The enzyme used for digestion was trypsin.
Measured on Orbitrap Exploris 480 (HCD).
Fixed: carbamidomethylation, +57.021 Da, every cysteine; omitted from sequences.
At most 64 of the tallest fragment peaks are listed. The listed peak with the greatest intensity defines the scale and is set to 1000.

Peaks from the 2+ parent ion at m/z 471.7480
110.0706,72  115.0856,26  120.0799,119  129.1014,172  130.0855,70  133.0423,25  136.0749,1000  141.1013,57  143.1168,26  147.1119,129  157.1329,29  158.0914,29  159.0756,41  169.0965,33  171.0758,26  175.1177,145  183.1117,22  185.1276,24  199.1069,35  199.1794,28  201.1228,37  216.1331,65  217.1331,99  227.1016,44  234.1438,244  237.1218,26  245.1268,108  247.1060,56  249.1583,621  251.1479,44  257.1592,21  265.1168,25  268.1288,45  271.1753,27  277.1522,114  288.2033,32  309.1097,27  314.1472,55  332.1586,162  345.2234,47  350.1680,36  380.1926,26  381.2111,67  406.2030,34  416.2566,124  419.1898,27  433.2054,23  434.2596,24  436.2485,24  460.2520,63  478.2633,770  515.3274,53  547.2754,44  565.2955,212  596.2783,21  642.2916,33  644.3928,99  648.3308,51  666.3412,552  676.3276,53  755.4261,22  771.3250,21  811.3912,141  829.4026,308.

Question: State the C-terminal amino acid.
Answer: Lysine, i.e. K.

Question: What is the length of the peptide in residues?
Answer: It has 8 residues.

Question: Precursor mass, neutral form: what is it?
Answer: It is 941.481 Da, since (m/z − 1.00728) × 2 gives that value.

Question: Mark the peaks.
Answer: 147.1119: y_1 +K, 234.1438: y_2 +S, 381.2111: y_3 +F, 478.2633: y_4 +P, 565.2955: y_5 +S, 666.3412: y_6 +T, 829.4026: y_7 +Y, 277.1522: b_2 +IY, 129.1014: y_1-H2O, 130.0855: y_1-NH3, 216.1331: y_2-H2O, 460.2520: y_4-H2O, 648.3308: y_6-H2O, 811.3912: y_7-H2O, 406.2030: y_7-H2O²⁺, 249.1583: a_2, 217.1331: int(PF-CO), 237.1218: int(YT-CO), 245.1268: int(PF), 247.1060: int(YT-H2O), 265.1168: int(YT), 314.1472: int(SPF-H2O), 332.1586: int(SPF), 419.1898: int(SPFS), 433.2054: int(TSPF), 120.0799: F immonium, 136.0749: Y immonium

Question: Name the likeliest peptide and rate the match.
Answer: IYTSPFSK
Estimated probability: 99%
Next best: none close